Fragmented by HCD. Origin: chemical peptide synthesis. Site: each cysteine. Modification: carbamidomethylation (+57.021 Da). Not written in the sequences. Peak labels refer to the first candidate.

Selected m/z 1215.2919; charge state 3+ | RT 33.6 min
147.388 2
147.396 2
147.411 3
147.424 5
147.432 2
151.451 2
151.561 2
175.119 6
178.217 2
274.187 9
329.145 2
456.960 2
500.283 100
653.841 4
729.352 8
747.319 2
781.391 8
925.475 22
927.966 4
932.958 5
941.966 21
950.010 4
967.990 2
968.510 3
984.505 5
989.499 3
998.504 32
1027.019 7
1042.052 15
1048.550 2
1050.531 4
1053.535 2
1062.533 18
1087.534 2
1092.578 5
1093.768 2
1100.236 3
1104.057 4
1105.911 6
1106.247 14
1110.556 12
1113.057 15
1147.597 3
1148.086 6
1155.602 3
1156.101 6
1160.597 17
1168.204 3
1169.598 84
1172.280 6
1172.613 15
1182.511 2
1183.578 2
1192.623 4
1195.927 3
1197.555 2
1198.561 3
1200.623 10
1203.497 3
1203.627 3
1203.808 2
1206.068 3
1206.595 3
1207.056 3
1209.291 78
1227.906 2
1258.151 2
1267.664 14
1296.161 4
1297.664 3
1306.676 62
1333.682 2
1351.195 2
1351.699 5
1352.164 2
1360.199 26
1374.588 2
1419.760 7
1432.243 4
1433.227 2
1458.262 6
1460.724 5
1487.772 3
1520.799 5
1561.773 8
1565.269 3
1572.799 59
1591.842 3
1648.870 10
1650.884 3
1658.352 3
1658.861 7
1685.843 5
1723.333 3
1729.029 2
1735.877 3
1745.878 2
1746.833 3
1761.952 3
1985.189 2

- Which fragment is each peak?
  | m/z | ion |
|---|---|
| 175.119 | y1 |
| 274.187 | y2 |
| 500.283 | y4 |
| 729.352 | y7 |
| 925.475 | y9 |
| 1053.535 | y10 |
| 1110.556 | y11 |
| 1306.676 | y13 |
| 653.841 | y13++ |
| 1419.760 | y14 |
| 1520.799 | y15 |
| 1591.842 | y16 |
| 1648.870 | y17 |
| 1761.952 | y18 |
| 950.010 | y19++ |
| 1042.052 | y21++ |
| 1092.578 | y22++ |
| 1297.664 | y26++ |
| 1432.243 | y29++ |
| 1658.352 | y34++ |
| 1172.280 | y37+++ |
| 329.145 | b4 |
| 781.391 | b9 |
| 1050.531 | b12 |
| 1147.597 | b13 |
| 1460.724 | b16 |
| 1561.773 | b17 |
| 941.966 | b20++ |
| 998.504 | b21++ |
| 1027.019 | b22++ |
| 1062.533 | b23++ |
| 1113.057 | b24++ |
| 1169.598 | b25++ |
| 1267.664 | b27++ |
| 1296.161 | b28++ |
| 1360.199 | b29++ |
| 1458.262 | b31++ |
| 1572.799 | b34++ |
| 1685.843 | b36++ |
| 1148.086 | y23-NH3++ |
| 932.958 | b20-H2O++ |
| 989.499 | b21-H2O++ |
| 1104.057 | b24-H2O++ |
| 1160.597 | b25-H2O++ |
| 1351.195 | b29-H2O++ |
| 1351.699 | b29-NH3++ |
| 1209.291 | parent-H2O+++ |
| 1172.613 | y37+++ iso1 |
| 1658.861 | y34++ iso1 |

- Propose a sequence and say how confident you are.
  EGAAPGAARPTAPNAQTPSHLGATLPVGQPVGGDPEVR (99%)